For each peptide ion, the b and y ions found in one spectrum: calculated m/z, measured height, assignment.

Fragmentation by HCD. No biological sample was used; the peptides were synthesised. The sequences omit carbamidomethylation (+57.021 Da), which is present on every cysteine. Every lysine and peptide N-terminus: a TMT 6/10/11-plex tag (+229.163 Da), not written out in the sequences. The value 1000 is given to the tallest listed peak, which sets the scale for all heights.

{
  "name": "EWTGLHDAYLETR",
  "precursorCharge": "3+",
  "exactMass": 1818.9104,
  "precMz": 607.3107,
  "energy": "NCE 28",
  "peakList": [[175.119,318,"y1+"],[276.167,682,"y2+"],[359.213,91,"b1+"],[477.256,364,"b6++"],[502.743,818,"y8++"],[518.293,273,"y4+"],[534.769,955,"b7++"],[570.288,727,"b8++"],[587.796,136,"y10++"],[638.320,91,"y11++"],[646.340,91,"b3+"],[651.819,364,"b9++"],[681.357,364,"y5+"],[703.361,545,"b4+"],[708.361,227,"b10++"],[752.394,545,"y6+"],[772.883,227,"b11++"],[816.445,1000,"b5+"],[823.407,91,"b12++"],[867.421,955,"y7+"],[1004.480,136,"y8+"]]
}

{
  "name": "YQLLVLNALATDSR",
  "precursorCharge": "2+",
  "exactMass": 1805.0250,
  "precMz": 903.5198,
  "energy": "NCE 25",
  "peakList": [[175.119,50,"y1+"],[262.151,1000,"y2+"],[377.178,40,"y3+"],[393.234,210,"b1+"],[478.226,40,"y4+"],[521.292,170,"b2+"],[549.263,60,"y5+"],[634.376,160,"b3+"],[662.347,40,"y6+"],[733.384,40,"y7+"],[747.460,180,"b4+"],[846.529,170,"b5+"],[847.427,50,"y8+"],[959.613,80,"b6+"],[1059.579,80,"y10+"],[1073.656,20,"b7+"],[1144.693,20,"b8+"],[1172.663,40,"y11+"],[1257.777,20,"b9+"],[1285.747,20,"y12+"],[1328.814,10,"b10+"],[1413.806,10,"y13+"],[1544.889,20,"b12+"]]
}

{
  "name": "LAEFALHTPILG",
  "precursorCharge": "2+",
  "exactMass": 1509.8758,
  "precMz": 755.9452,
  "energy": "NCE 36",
  "peakList": [[189.123,80,"y2+"],[302.207,30,"y3+"],[343.254,110,"b1+"],[399.260,190,"y4+"],[414.291,80,"b2+"],[500.308,40,"y5+"],[506.295,320,"b7++"],[543.334,280,"b3+"],[556.819,360,"b8++"],[605.345,120,"b9++"],[661.887,40,"b10++"],[690.402,290,"b4+"],[761.440,920,"b5+"],[874.524,1000,"b6+"],[1011.582,130,"b7+"],[1112.630,50,"b8+"]]
}

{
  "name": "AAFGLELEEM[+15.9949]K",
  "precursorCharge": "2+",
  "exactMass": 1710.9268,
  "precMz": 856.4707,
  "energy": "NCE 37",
  "peakList": [[301.207,930,"b1+"],[372.244,1000,"b2+"],[376.276,580,"y1+"],[519.313,520,"b3+"],[523.311,70,"y2+"],[576.334,610,"b4+"],[652.354,50,"y3+"],[689.418,430,"b5+"],[818.461,710,"b6+"],[894.480,40,"y5+"],[931.545,280,"b7+"],[1023.523,20,"y6+"],[1060.588,350,"b8+"],[1189.630,220,"b9+"],[1193.629,30,"y8+"],[1340.697,10,"y9+"],[1411.734,10,"y10+"]]
}